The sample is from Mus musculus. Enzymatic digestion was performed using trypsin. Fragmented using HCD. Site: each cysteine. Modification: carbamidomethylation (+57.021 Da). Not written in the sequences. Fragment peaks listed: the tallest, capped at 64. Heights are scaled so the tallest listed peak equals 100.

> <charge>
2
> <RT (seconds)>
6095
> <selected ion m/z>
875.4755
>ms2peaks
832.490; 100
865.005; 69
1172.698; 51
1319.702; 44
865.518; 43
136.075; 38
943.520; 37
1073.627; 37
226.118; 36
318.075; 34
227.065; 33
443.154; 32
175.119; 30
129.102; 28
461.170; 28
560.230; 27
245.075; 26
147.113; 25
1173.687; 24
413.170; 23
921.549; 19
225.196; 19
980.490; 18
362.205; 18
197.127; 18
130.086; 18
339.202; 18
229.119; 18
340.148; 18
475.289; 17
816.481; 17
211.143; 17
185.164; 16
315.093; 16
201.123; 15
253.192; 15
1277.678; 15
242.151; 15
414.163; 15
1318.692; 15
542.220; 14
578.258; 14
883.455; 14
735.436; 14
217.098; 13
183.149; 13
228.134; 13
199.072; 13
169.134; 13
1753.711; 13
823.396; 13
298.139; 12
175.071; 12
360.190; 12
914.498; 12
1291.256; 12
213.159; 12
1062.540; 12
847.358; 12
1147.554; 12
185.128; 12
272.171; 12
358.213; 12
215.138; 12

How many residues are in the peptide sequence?
It has 15 residues.

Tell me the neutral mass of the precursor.
1748.936 Da, obtained as 2 × (m/z − 1.00728).

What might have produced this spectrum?
EDFSVVLQPFLLNTK (confident)

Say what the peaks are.
147.113 → y1+
362.205 → y3+
475.289 → y4+
735.436 → y6+
832.490 → y7+
1073.627 → y9+
1172.698 → y10+
245.075 → b2+
129.102 → y1-H2O+
130.086 → y1-NH3+
943.520 → y8-NH3+
227.065 → b2-H2O+
461.170 → b4-H2O+
560.230 → b5-H2O+
339.202 → int. LQP
358.213 → int. PFL

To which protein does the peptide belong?
Phospholipase B1, membrane-associated (Plb1, Q3TTY0), residues 972 to 986.

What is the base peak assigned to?
Peak at m/z 832.490, assigned y7+: the last 7 residues (PFLLNTK), charge 1+.

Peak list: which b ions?
b2.

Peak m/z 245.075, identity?
The identity of the m/z 245.075 peak is b2+: the first 2 residues (ED), charge 1+.